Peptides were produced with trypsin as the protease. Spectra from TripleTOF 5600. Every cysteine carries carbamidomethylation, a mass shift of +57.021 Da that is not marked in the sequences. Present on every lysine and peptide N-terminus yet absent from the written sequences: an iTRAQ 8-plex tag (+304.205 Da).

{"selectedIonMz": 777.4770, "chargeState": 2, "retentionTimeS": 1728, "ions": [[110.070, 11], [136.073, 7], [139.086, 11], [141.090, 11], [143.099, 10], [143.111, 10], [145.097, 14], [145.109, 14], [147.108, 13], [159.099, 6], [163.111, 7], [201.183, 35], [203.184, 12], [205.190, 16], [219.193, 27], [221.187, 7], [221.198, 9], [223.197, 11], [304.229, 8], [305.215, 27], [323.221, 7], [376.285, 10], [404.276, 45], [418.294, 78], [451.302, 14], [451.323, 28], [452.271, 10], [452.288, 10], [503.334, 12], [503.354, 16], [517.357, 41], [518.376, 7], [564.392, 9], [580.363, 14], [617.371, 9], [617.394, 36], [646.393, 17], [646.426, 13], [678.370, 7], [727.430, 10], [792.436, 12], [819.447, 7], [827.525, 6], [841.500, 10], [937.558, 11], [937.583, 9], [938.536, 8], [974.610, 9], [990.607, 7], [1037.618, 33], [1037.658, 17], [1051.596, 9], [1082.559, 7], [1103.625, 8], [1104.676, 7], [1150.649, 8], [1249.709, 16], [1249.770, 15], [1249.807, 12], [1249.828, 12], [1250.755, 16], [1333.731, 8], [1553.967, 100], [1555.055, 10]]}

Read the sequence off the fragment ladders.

The precursor at m/z 777.4770, charge 2+, has a neutral mass of 1552.939 Da.

Reading the y ions from the C-terminus, with water plus a proton (19.018) as the start:
y1 451.323: +432.305 = K(+304.21)
y2 580.363: +129.040 = E
y3 727.430: +147.067 = F
y5 937.558: +210.128 = a gap that could be L/I + P
y6 1051.596: +114.038 = N
What is left from the last y ion to MH+: 502.35 = maybe V + V, after taking off the terminal +304.21

b series, read from the N-terminus, starting from a proton (1.007):
b1 404.276: +403.269 = V with the terminal +304.21
b2 503.354: +99.078 = V
b3 617.394: +114.040 = N
b5 827.525: +210.131 = a gap that could be L/I + P
b6 974.610: +147.085 = F
MH+ minus water minus the last b ion: 561.33 = a gap that could be E + K(+304.21)

The steps fix VVN{210.131}FEK, where a mass stands for residues that they leave open.

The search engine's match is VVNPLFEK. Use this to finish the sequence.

210.131: PL, 210.137 by calculation
Peptide mass: 1552.944 Da (calculated).

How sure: 0.99
Marked peaks: 404.276 is b1+; 617.394 is b3+; 451.323 is y1+; 305.215 is cleaved tag; 503.354 is b2+; 580.363 is y2+; 937.558 is y5+; 376.285 is a1+; 727.430 is y3+; 1051.596 is y6+; 974.610 is b6+; 1103.625 is b7+; 827.525 is b5+